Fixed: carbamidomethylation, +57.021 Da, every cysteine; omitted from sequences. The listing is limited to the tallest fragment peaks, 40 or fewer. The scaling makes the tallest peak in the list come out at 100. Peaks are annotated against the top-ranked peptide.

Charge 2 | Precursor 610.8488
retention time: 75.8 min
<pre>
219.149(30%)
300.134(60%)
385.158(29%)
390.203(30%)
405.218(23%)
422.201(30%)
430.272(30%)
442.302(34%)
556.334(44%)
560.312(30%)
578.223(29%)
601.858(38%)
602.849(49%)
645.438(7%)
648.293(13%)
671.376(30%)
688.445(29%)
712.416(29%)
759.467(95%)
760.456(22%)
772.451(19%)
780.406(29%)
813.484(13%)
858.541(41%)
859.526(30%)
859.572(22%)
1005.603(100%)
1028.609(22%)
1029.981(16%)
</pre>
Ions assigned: 759.467 [y7]; 858.541 [y8]; 1005.603 [y9]; 648.293 [b6]; 442.302 [y4-H2O]
What it could be:
1. NTFVDALLLSK [0.90]
Modified residues: none
Chemical formula: C56H93N13O17
Error: +1.5 ppm
Matched intensity: 29%
Bond coverage: 4 of 10
From protein: Uncharacterized protein (SAMN05444388_10470, A0A1M5M806)
Location: 121-131

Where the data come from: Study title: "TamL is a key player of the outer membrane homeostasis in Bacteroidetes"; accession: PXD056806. This sample is of Flavobacterium johnsoniae origin. The sample: medium: CYE medium. The sample was digested using trypsin. Instrument of acquisition: timsTOF Pro.